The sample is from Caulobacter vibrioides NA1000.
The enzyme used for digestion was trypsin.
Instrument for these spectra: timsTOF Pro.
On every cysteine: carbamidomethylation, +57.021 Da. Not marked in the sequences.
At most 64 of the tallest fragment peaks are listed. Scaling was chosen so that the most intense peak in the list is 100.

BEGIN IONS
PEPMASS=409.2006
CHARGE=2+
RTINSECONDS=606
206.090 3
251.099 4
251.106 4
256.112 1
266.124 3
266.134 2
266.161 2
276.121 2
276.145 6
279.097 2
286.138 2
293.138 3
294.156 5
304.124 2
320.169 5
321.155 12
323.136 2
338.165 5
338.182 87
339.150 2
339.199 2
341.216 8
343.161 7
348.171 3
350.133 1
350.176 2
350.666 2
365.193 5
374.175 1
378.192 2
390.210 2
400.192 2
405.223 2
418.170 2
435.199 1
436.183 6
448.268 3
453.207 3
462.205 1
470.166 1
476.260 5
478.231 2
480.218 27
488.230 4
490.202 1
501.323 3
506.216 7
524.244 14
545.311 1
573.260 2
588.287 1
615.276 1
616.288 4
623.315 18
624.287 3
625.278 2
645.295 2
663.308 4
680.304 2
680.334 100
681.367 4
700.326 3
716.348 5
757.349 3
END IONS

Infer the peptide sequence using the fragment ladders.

Neutral precursor mass: 816.387 Da, from m/z 409.2006 at charge 2+.

The y ions, taken from the C-terminus, build up from water plus a proton (19.018):
y2 338.182: +319.164 = a gap, perhaps R + Y
y3 453.207: +115.025 = D
y4 524.244: +71.037 = A
y5 623.315: +99.071 = V
y6 680.334: +57.019 = G
From: last y ion; to: whole peptide (MH+); difference: 137.06 = H

b series (read from the N-terminus; start 1.007, a proton):
b? 294.156: +293.149 = a gap, perhaps H + R
b? 365.193: +71.037 = A
b? 480.218: +115.025 = D
Mass difference, last b ion to MH+ minus H2O: 319.17 = a gap, perhaps R + Y

Sequence with mass gaps: HGVAD[319.164 Da].

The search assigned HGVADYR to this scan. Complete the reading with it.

- YR: calculated 319.164, observed 319.164
The whole peptide comes to 816.388 Da, against 816.387 measured.

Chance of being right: 0.99
Marked peaks: {"y6": 680.33, "y2": 338.18, "b5": 480.22, "y5": 623.32, "y4": 524.24, "y2-NH3": 321.16, "int GVAD": 343.16, "b3-H2O": 276.15, "y3-NH3": 436.18, "b3": 294.16, "y2-H2O": 320.17, "b4": 365.19, "y6-NH3": 663.31, "y3": 453.21, "int VAD": 286.14, "p-H2O 2+": 400.19, "b6-H2O": 625.28, "a3": 266.16, "int DY": 279.10, "b5-H2O": 462.21, "y3-H2O": 435.20, "int ADY": 350.13}